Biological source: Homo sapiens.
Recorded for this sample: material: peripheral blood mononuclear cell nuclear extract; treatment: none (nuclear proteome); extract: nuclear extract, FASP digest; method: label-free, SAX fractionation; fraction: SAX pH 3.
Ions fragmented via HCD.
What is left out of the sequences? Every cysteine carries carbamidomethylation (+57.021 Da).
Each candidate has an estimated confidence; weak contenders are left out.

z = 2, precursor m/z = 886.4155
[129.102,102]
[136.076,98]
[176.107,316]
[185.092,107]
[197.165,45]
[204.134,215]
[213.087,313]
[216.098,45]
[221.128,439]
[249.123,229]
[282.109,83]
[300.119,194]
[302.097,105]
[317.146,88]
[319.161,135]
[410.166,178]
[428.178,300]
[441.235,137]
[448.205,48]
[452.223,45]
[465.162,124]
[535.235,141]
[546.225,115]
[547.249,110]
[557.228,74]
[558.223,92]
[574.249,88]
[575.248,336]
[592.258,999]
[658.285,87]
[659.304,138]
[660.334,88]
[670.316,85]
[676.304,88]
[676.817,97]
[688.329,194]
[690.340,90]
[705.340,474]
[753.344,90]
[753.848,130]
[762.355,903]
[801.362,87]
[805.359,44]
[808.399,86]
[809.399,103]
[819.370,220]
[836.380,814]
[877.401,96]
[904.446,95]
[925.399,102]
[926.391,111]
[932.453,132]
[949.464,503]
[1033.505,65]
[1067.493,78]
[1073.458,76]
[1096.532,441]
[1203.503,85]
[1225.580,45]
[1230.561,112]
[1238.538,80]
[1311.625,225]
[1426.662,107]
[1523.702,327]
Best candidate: FTPDSQFIMIGSEDGK - near certain
Modifications: none | Calculated monoisotopic mass: 1770.8135 Da | Mass error: +1.7 ppm | Share of listed intensity explained: 71% | Source protein: WD repeat-containing protein 82 (WDR82, Q6UXN9) | Taxon: Homo sapiens | Residues the ladder does not order: F1-T2, S5-Q6, G15-K16
Annotated peaks: 204.134 y2+ | 319.161 y3+ | 448.205 y4+ | 535.235 y5+ | 592.258 y6+ | 705.340 y7+ | 836.380 y8+ | 949.464 y9+ | 1096.532 y10+ | 1311.625 y12+ | 1426.662 y13+ | 1523.702 y14+ | 762.355 y14++ | 249.123 b2+ | 1067.493 b9+ | 129.102 y1-H2O+ | 574.249 y6-H2O+ | 753.344 y14-H2O++ | 753.848 y14-NH3++ | 658.285 b6-H2O+ | 805.359 b7-H2O+ | 221.128 a2+ | 877.401 precursor-H2O++ | 185.092 internal-PD-CO | 213.087 internal-PD | 216.098 internal-SQ | 282.109 internal-PDS-H2O | 300.119 internal-PDS | 302.097 internal-EDG | 428.178 internal-PDSQ | 575.248 internal-PDSQF | 688.329 internal-PDSQFI